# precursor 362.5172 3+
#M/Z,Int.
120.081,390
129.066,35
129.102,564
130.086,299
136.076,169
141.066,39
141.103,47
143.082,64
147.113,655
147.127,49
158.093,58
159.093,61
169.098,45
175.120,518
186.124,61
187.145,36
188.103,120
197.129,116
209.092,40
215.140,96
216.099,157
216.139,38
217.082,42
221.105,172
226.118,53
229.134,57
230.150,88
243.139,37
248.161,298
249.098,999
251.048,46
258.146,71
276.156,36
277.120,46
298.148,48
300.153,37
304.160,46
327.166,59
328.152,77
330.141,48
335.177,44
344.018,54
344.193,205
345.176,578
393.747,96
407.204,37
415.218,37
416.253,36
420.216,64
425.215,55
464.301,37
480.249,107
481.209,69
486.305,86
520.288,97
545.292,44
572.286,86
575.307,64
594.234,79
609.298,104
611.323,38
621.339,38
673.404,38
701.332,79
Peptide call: AANKEFSYR (90%)
Mods: none | Elemental formula: C48H72N14O15 | Calculated mass: 1084.5302 Da | Precursor mass error: -0.4 ppm | Share of listed intensity explained: 19% | Cleavages seen: 6 of 8 | Precursor neutral mass: 1084.530 Da | Residues whose order the peaks leave open: S7-Y8
Assigned peaks: 120.081: imm. F, 136.076: imm. Y, 143.082: b2, 158.093: y1-NH3, 175.120: y1, 229.134: a3, 407.204: y3-H2O, 415.218: y6(2+), 425.215: y3, 572.286: y4, 701.332: y5

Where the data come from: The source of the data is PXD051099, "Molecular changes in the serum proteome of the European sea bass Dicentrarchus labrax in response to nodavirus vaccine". Sample: Dicentrarchus labrax. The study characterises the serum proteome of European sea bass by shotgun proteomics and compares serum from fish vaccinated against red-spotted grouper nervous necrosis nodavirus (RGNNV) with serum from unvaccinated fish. Sample details: material: blood serum. Digestion was done with trypsin. Tandem mass spectra were obtained on Orbitrap Exploris 480.